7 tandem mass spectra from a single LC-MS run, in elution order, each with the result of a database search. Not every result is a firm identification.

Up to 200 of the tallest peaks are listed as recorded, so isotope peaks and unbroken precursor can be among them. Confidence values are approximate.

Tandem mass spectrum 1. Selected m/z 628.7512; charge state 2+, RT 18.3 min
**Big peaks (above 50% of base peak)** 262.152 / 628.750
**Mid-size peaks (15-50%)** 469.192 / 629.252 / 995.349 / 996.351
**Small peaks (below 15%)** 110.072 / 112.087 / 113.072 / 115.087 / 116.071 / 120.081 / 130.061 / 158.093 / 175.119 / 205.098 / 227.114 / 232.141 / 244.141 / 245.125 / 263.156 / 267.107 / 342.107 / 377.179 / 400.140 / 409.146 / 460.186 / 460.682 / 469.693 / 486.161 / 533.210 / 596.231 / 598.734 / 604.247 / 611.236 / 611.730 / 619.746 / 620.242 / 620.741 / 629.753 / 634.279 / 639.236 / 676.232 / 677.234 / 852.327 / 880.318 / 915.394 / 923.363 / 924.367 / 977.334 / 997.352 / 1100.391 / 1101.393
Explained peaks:
| m/z | ion |
|---|---|
| 175.119 | y1 +R |
| 262.152 | y2 +S |
| 377.179 | y3 +D |
| 634.279 | y6 +GAE |
| 915.394 | y9 +SGH |
| 205.098 | b2 +FG |
| 342.107 | b3 +D(+21.98) |
| 486.161 | b5 +SG |
| 880.318 | b9 |
| 995.349 | b10 +D |
| 158.093 | y1-NH3 |
| 244.141 | y2-H2O |
| 245.125 | y2-NH3 |
| 977.334 | b10-H2O |
| 852.327 | a9 |
| 619.746 | precursor-H2O^2 |
| 628.750 | precursor^2 |
| 110.072 | imm(H) |
| 112.087 | imm(R-NH3) |
| 120.081 | imm(F) |
| 263.156 | y2 iso1 |
| 620.242 | precursor-H2O^2 iso1 |
| 620.741 | precursor-H2O^2 iso2 |
| 629.252 | precursor^2 iso1 |
| 629.753 | precursor^2 iso2 |
| 996.351 | b10 iso1 |
| 997.352 | b10 iso2 |
Top candidate: FGDSGHGAEDSR with a sodium ion in place of a proton (+21.982 Da); the site is not settled, 90%
Neutral mass: 1255.488 Da

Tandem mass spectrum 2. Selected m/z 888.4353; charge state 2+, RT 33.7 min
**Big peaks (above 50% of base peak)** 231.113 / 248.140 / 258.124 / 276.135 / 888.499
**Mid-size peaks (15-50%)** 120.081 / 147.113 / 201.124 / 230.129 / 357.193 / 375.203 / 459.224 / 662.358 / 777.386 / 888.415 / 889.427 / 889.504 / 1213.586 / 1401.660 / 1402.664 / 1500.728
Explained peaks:
| m/z | ion |
|---|---|
| 147.113 | y1 +K |
| 662.358 | y7 |
| 777.386 | y8 +N(+0.98) |
| 1213.586 | y12 |
| 1401.660 | y14 +TS |
| 1500.728 | y15 +V |
| 276.135 | b2 +QF |
| 375.203 | b3 +V |
| 258.124 | b2-H2O |
| 357.193 | b3-H2O |
| 459.224 | b4-NH3 |
| 248.140 | a2 |
| 201.124 | internal-VT |
| 120.081 | imm(F) |
| 1402.664 | y14 iso1 |
Top candidate: QFVTSSTTFN(+0.98)RGGSASK, 85%
Calculated monoisotopic mass: 1774.8486 Da
Cleavages seen: 6 of 16
Neutral mass: 1774.856 Da

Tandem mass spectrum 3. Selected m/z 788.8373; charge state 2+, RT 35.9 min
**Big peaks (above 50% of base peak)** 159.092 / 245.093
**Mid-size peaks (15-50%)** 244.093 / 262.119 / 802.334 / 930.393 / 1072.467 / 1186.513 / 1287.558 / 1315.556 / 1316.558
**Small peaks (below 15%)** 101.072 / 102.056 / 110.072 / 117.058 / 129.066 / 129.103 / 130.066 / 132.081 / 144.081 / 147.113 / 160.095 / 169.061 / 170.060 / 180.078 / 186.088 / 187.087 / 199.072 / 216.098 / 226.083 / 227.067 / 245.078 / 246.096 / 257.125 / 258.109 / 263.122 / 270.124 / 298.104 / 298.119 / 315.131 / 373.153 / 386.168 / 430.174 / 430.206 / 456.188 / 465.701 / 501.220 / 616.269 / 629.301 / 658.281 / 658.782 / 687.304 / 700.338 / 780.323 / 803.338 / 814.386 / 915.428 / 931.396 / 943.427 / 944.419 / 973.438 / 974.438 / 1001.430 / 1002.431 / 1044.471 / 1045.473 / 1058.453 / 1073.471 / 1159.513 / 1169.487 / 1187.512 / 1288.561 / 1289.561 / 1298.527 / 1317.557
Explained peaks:
| m/z | ion |
|---|---|
| 262.119 | y2 +WG |
| 129.066 | b2 +GA |
| 258.109 | b3 +E |
| 616.269 | b6 +DSR |
| 687.304 | b7 +A |
| 802.334 | b8 +D |
| 930.393 | b9 +Q |
| 465.701 | b9^2 |
| 1001.430 | b10 +A |
| 501.220 | b10^2 |
| 1072.467 | b11 +A |
| 1186.513 | b12 +N |
| 1315.556 | b13 +E |
| 658.281 | b13^2 |
| 373.153 | y3-H2O |
| 1169.487 | b12-NH3 |
| 1298.527 | b13-NH3 |
| 101.072 | a2 |
| 973.438 | a10 |
| 1044.471 | a11 |
| 1287.558 | a13 |
| 780.323 | precursor-NH3^2 |
| 186.088 | internal-AN |
| 216.098 | internal-DQ-CO |
| 227.067 | internal-ED-H2O |
| 244.093 | internal-DQ |
| 245.078 | internal-ED |
| 257.125 | internal-AAN |
| 315.131 | internal-ADQ |
| 386.168 | internal-ADQA |
| 430.174 | internal-NEW |
| 430.206 | internal-DSRA |
| 102.056 | imm(E) |
| 159.092 | imm(W) |
| 160.095 | imm(W) iso1 |
| 263.122 | y2 iso1 |
| 658.782 | b13^2 iso1 |
| 803.338 | b8 iso1 |
| 931.396 | b9 iso1 |
| 974.438 | a10 iso1 |
| 1002.431 | b10 iso1 |
| 1045.473 | a11 iso1 |
| 1073.471 | b11 iso1 |
| 1187.512 | b12 iso1 |
| 1288.561 | a13 iso1 |
| 1289.561 | a13 iso2 |
| 1316.558 | b13 iso1 |
| 1317.557 | b13 iso2 |
Top candidate: GAEDSRADQAANEWG, 99%
Calculated monoisotopic mass: 1575.6550 Da
Cleavages seen: 10 of 14
Neutral mass: 1575.660 Da
Termini: one end was not made by the enzyme

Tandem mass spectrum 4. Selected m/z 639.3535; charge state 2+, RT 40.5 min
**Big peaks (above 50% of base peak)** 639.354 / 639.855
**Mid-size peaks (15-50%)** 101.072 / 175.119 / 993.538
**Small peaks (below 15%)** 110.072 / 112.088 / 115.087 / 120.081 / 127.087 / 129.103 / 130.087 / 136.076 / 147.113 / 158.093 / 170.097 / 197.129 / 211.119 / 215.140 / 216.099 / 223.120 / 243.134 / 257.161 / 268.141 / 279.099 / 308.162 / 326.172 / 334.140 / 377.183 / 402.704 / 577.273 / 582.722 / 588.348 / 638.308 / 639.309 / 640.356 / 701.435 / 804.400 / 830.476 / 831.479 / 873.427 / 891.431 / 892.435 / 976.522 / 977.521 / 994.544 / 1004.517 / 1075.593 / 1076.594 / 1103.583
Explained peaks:
| m/z | ion |
|---|---|
| 175.119 | y1 +R |
| 588.348 | y5 |
| 701.435 | y6 +I |
| 830.476 | y7 +E |
| 993.538 | y8 +Y |
| 577.273 | b4 |
| 804.400 | b6 +IN |
| 402.704 | b6^2 |
| 891.431 | b7 +S |
| 1004.517 | b8 +L |
| 1103.583 | b9 +V |
| 158.093 | y1-NH3 |
| 257.161 | y2-NH3 |
| 976.522 | y8-NH3 |
| 268.141 | b2-NH3 |
| 873.427 | b7-H2O |
| 101.072 | a1 |
| 1075.593 | a9 |
| 639.354 | precursor^2 |
| 215.140 | internal-EI-CO |
| 243.134 | internal-EI |
| 112.088 | imm(R-NH3) |
| 136.076 | imm(Y) |
| 639.855 | precursor^2 iso1 |
| 640.356 | precursor^2 iso2 |
| 831.479 | y7 iso1 |
| 892.435 | b7 iso1 |
| 977.521 | y8-NH3 iso1 |
| 994.544 | y8 iso1 |
| 1076.594 | a9 iso1 |
Top candidate: (+57.02)-ARYEINSLVR, 60%
Neutral mass: 1276.692 Da

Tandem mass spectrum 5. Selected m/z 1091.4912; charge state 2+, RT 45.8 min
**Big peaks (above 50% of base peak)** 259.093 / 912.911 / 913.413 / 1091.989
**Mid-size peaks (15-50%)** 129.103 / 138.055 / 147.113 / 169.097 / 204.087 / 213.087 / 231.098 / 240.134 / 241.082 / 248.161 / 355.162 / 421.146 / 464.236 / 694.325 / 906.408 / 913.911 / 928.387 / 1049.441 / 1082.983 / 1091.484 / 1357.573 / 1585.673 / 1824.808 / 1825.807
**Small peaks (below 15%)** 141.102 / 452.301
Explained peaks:
| m/z | ion |
|---|---|
| 147.113 | y1 +K |
| 248.161 | y2 +T |
| 464.236 | y4 +SE |
| 694.325 | y6 +TE |
| 906.408 | y8 +PD |
| 1357.573 | y12 |
| 1585.673 | y14 +DL |
| 1824.808 | y17 +PAA |
| 912.911 | y17^2 |
| 259.093 | b2 +EE |
| 1049.441 | b10 |
| 129.103 | y1-H2O |
| 241.082 | b2-H2O |
| 231.098 | a2 |
| 1082.983 | precursor-NH3^2 |
| 1091.484 | precursor^2 |
| 141.102 | internal-PA-CO |
| 169.097 | internal-PA |
| 213.087 | internal-PD |
| 240.134 | internal-PAA |
| 355.162 | internal-PAAD |
| 913.413 | y17^2 iso1 |
| 913.911 | y17^2 iso2 |
| 1091.989 | precursor^2 iso1 |
| 1825.807 | y17 iso1 |
Top candidate: EEVPAADLSDQVPDTESETK, carrying a sodium ion in place of a proton (+21.982 Da) at an undetermined site, 90%
Neutral mass: 2180.968 Da

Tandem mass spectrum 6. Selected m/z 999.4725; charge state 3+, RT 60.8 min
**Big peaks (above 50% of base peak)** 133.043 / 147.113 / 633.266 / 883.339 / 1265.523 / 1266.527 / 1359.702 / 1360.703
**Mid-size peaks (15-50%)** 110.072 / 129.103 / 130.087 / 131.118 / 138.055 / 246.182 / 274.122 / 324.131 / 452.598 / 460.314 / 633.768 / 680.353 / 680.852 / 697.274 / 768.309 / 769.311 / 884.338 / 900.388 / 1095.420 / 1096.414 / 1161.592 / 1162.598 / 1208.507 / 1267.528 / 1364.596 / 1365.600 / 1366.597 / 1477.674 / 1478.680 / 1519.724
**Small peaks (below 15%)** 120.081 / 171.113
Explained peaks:
| m/z | ion |
|---|---|
| 147.113 | y1 +K |
| 246.182 | y2 +V |
| 460.314 | y4 +TL |
| 1161.592 | y10 |
| 1359.702 | y12 +PT |
| 680.353 | y12^2 |
| 1519.724 | y13 +C(+57.02) |
| 697.274 | b7 |
| 768.309 | b8 +A |
| 883.339 | b9 +D |
| 1095.420 | b11 +PD |
| 1208.507 | b12 +L |
| 1265.523 | b13 +G |
| 633.266 | b13^2 |
| 1364.596 | b14 +V |
| 1477.674 | b15 +L |
| 129.103 | y1-H2O |
| 130.087 | y1-NH3 |
| 171.113 | internal-LG |
| 274.122 | internal-LC(+57.02) |
| 324.131 | internal-HAD |
| 110.072 | imm(H) |
| 133.043 | imm(C(cam)) |
| 633.768 | b13^2 iso1 |
| 680.852 | y12^2 iso1 |
| 769.311 | b8 iso1 |
| 884.338 | b9 iso1 |
| 1096.414 | b11 iso1 |
| 1162.598 | y10 iso1 |
| 1266.527 | b13 iso1 |
| 1267.528 | b13 iso2 |
| 1360.703 | y12 iso1 |
| 1365.600 | b14 iso1 |
| 1366.597 | b14 iso2 |
| 1478.680 | b15 iso1 |
Top candidate: DAGGC(+57.02)VHADPDLGVLC(+57.02)PTGC(+57.02)QLQDTLVK, 90%
Calculated monoisotopic mass: 2995.3838 Da
Cleavages seen: 13 of 27
Neutral mass: 2995.396 Da
Termini: one end was not made by the enzyme

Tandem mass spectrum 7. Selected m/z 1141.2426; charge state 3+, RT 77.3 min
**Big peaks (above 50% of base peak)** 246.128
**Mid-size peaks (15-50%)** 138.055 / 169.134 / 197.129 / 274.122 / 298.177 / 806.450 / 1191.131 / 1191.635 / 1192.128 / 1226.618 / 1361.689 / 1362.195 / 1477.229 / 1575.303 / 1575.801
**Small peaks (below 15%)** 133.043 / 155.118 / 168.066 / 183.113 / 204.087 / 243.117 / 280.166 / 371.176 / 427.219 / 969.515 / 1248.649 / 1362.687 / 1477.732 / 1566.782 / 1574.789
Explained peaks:
| m/z | ion |
|---|---|
| 806.450 | y7 |
| 969.515 | y8 +Y |
| 1226.618 | y10 +QE |
| 1191.131 | y21^2 |
| 1248.649 | y22^2 +N(+0.98) |
| 1361.689 | y24^2 +PE |
| 274.122 | b2 +C(+57.02)L |
| 371.176 | b3 +P |
| 133.043 | a1 |
| 246.128 | a2 |
| 169.134 | internal-PV-CO |
| 197.129 | internal-PV |
| 280.166 | internal-PVT-H2O |
| 298.177 | internal-PVT |
| 427.219 | internal-PVTE |
| 1191.635 | y21^2 iso1 |
| 1192.128 | y21^2 iso2 |
| 1362.195 | y24^2 iso1 |
| 1362.687 | y24^2 iso2 |
Top candidate: C(+57.02)LPVTEPEN(+0.98)GRLISSALELDQEYTFGQVVR, 90%
Calculated monoisotopic mass: 3420.6871 Da
Cleavages seen: 8 of 29
Neutral mass: 3420.706 Da

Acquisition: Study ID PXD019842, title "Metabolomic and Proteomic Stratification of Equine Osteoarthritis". Sample origin: Equus caballus. Conditions of this sample: material: synovial fluid; extract: ProteoMiner depleted. The digestion used trypsin. Note that the instrument was Q Exactive.